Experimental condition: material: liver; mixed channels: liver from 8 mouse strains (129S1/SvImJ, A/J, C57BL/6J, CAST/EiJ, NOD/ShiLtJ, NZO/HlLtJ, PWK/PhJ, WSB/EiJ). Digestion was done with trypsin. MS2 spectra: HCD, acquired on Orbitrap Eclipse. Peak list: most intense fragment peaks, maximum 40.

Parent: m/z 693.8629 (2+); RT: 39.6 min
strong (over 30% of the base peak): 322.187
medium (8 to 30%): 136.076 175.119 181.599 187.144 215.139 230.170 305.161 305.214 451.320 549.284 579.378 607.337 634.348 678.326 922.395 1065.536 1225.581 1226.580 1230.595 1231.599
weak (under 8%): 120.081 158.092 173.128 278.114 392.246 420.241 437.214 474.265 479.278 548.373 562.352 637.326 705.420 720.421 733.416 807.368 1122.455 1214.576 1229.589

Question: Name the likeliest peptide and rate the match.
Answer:
* [TMTpro]-SSQITEDFR (99%)

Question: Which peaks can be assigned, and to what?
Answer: 120.08 F immonium, 158.09 y1-NH3, 175.12 y1, 305.16 y2-NH3, 305.21 tag ion, 322.19 y2, 392.25 b1, 437.21 y3, 479.28 b2, 607.34 b3, 720.42 b4, 1065.54 b7

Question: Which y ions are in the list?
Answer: y1, y2 and y3.

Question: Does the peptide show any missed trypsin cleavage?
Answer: No.

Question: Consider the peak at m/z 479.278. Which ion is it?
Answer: m/z 479.278 is b2: the first 2 residues (SS), charge 1+.